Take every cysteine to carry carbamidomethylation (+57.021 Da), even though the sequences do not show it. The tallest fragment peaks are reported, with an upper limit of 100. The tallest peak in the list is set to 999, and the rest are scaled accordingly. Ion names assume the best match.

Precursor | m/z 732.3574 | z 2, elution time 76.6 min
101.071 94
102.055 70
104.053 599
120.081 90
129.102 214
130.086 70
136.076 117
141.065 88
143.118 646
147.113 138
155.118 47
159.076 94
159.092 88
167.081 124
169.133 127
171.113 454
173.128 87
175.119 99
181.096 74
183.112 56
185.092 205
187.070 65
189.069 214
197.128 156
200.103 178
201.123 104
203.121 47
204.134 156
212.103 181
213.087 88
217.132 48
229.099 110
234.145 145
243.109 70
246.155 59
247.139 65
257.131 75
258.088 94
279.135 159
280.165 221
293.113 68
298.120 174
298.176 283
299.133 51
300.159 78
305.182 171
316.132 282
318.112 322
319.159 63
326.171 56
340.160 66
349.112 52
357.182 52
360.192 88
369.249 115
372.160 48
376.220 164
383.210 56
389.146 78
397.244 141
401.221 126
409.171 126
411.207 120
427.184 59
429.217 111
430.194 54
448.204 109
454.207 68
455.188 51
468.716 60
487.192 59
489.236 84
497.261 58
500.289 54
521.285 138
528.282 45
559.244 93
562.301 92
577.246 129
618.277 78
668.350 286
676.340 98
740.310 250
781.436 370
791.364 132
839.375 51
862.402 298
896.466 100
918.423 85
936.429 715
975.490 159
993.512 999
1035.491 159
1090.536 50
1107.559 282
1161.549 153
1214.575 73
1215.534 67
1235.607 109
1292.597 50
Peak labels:
102.055  immonium E
104.053  immonium M
129.102  y(1)-H2O
130.086  y(1)-NH3
136.076  immonium Y
147.113  y(1)
204.134  y(2)
229.099  b(2)
280.165  int. PSI-H2O
298.120  b(3)-H2O
298.176  int. PSI
316.132  b(3)
319.159  y(3)
360.192  int. PVY
397.244  int. PSIV
401.221  a(4)
411.207  b(4)-H2O
429.217  b(4)
430.194  y(4)-H2O
448.204  y(4)
468.716  y(8)^2+
489.236  int. PVYE
500.289  a(5)
528.282  b(5)
577.246  y(5)
618.277  int. PVYEE
740.310  y(6)
839.375  y(7)
918.423  y(8)-H2O
936.429  y(8)
1035.491  y(9)
1235.607  y(11)
Candidates:
- MPSIVPVYEEDGK, 99%
Molecular formula: C65H102N14O22S
Calculated monoisotopic mass: 1462.7014 Da
Precursor mass error: -0.8 ppm
Cleavages seen: 11 of 12
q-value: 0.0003
Observed mass: 1462.700 Da
Order not shown by the fragments: M1-P2

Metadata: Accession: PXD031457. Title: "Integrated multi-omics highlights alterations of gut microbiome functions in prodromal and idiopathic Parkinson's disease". The sample: organism: human gut metagenome; material: feces. Digestion protease: trypsin. The measurements were made on Q Exactive HF.